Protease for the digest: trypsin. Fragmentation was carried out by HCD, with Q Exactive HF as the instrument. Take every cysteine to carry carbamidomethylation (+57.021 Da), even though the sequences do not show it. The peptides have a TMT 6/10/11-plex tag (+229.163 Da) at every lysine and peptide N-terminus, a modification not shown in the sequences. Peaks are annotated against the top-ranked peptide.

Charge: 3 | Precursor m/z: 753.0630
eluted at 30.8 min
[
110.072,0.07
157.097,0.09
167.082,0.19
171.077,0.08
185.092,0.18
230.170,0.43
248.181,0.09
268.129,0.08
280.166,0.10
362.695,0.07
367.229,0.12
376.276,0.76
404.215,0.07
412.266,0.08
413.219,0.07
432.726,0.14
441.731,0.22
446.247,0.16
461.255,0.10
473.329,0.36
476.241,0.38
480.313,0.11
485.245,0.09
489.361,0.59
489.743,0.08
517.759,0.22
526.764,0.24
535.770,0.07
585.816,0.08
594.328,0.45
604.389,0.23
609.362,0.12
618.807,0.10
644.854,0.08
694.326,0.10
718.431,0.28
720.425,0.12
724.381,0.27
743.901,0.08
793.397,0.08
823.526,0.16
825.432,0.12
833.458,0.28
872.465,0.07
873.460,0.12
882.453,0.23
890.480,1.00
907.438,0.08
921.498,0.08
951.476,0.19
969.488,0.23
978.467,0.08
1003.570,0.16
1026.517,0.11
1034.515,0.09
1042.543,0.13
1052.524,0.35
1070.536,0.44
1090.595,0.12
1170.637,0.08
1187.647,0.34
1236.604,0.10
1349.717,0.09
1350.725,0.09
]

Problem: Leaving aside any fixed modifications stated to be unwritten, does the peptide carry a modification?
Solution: No, none to report.

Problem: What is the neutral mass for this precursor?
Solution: Applying (m/z − 1.00728) × 3 yields 2256.167 Da.

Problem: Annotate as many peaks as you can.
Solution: 376.276 y1 +K | 489.361 y2 +L | 604.389 y3 +D | 718.431 y4 +N | 833.458 y5 +D | 890.480 y6 +G | 1003.570 y7 +I | 1090.595 y8 +S | 1187.647 y9 +P | 594.328 y9 2+ | 644.854 y10 2+ +T | 367.229 b1 +H | 480.313 b2 +L | 609.362 b3 +E | 724.381 b4 +D | 362.695 b4 2+ | 825.432 b5 +T | 413.219 b5 2+ | 882.453 b6 +G | 441.731 b6 2+ | 969.488 b7 +S | 485.245 b7 2+ | 1070.536 b8 +T | 535.770 b8 2+ | 872.465 y6-H2O | 873.460 y6-NH3 | 585.816 y9-NH3 2+ | 404.215 b5-H2O 2+ | 432.726 b6-H2O 2+ | 951.476 b7-H2O | 476.241 b7-H2O 2+ | 1052.524 b8-H2O | 526.764 b8-H2O 2+ | 1236.604 b10-H2O | 618.807 b10-H2O 2+ | 1042.543 a8 | 157.097 internal PS-CO | 167.082 internal PS-H2O | 185.092 internal PS | 110.072 H immonium | 230.170 intact tag

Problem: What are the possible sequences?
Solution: {"HLEDTGSTPSIGDNDLK": "99%"}

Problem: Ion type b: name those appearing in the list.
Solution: b1, b2, b3, b4, b5, b6, b7 and b8.

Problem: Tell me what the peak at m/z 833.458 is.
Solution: m/z 833.458 = y5; the last 5 residues (DNDLK), charge 1+.